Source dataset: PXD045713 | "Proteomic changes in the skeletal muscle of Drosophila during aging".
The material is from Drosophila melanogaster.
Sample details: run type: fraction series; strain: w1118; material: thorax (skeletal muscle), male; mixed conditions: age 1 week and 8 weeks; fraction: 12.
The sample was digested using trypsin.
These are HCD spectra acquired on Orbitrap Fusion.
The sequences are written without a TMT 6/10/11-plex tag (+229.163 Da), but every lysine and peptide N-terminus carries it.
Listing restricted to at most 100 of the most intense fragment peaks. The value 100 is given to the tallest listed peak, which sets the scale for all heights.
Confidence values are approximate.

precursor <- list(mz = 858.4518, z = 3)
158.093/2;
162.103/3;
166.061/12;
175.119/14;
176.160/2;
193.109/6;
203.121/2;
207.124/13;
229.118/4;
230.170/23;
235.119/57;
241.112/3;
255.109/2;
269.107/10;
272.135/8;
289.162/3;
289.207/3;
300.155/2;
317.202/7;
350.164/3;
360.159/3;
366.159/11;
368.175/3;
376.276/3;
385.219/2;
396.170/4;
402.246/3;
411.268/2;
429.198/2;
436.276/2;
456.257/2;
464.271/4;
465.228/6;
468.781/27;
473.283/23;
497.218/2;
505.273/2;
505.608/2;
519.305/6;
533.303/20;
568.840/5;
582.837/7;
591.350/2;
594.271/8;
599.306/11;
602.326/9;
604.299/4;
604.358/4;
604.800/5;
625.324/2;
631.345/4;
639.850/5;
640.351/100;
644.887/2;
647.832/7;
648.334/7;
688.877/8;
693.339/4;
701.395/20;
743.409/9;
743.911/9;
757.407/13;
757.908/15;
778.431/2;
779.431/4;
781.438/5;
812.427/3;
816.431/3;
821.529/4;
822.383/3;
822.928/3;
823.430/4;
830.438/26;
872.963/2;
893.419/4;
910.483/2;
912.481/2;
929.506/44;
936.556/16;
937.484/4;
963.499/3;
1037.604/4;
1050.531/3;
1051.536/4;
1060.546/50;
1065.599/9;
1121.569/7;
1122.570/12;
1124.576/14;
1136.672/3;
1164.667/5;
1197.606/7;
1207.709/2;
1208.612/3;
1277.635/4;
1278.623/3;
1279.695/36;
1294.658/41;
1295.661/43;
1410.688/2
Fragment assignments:
175.119	y1 +R
289.162	y2 +N
402.246	y3 +L
473.283	y4 +A
602.326	y5 +E
701.395	y6 +V
830.438	y7 +E
929.506	y8 +V
1060.546	y9 +M
1197.606	y10 +H
599.306	y10^2+
1294.658	y11 +P
647.832	y11^2+
317.202	b1 +S
464.271	b2 +F
821.529	b3 +K
411.268	b3^2+
936.556	b4 +D
468.781	b4^2+
1065.599	b5 +E
533.303	b5^2+
1164.667	b6 +V
582.837	b6^2+
1279.695	b7 +D
640.351	b7^2+
688.877	b8^2+ +P
757.407	b9^2+ +H
822.928	b10^2+ +M
158.093	y1-17
272.135	y2-17
385.219	y3-17
456.257	y4-17
812.427	y7-18
912.481	y8-17
1277.635	y11-17
631.345	b7-18^2+
289.207	a1
436.276	a2
1037.604	a5
1136.672	a6
207.124	int. PH-28
229.118	int. EV
235.119	int. PH
241.112	int. HM-28
269.107	int. HM
300.155	int. VEA
360.159	int. MVE
366.159	int. PHM
368.175	int. HMV
429.198	int. EVEA
465.228	int. PHMV
497.218	int. HMVE
594.271	int. PHMVE
693.339	int. PHMVEV
230.170	whole tag
648.334	y11^2+ M+1
757.908	b9^2+ M+1
823.430	b10^2+ M+1
1295.661	y11 M+1
First choice: SFKDEVDPHMVEVEALNR (confidence 0.99)
Formula: C107[13C]8H183N27[15N]2O35S | Theoretical neutral mass: 2572.3361 Da | Precursor error: -1.0 ppm | Matched intensity: 81% | Bonds covered: 17 of 17 | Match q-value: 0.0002 | Protein's organism: Drosophila melanogaster | Precursor neutral mass: 2572.334 Da | Order taken from the database: none